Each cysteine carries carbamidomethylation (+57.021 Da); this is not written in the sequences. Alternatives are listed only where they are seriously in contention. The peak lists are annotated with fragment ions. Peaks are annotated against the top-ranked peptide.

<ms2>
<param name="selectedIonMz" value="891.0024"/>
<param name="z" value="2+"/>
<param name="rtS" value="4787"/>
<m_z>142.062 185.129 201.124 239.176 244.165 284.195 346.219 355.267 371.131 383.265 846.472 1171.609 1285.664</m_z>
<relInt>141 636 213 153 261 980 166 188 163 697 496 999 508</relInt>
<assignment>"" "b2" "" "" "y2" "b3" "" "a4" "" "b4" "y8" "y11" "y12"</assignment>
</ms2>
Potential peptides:
#1 ALVVINPNNPTGALYPK | 0.90
Modifications: none
Mass error: +1.1 ppm
Share of listed intensity explained: 85%
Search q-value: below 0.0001
Source protein: alanine transaminase (IGS65_009315, A0AAX1K5F5)
Location: 171-187
Protein's organism: Streptococcus mutans
Measured neutral mass: 1779.990 Da
Order taken from the database: A1-L2, P7-N9, P10-Y15, P16-K17

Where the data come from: Sample from Streptococcus mutans serotype C. Experimental condition: material: cytoplasmic membrane; medium: Terleckyj defined medium; genotype: sfp deletion. Proteolysis: trypsin. Mass spectrometer used: Q Exactive HF.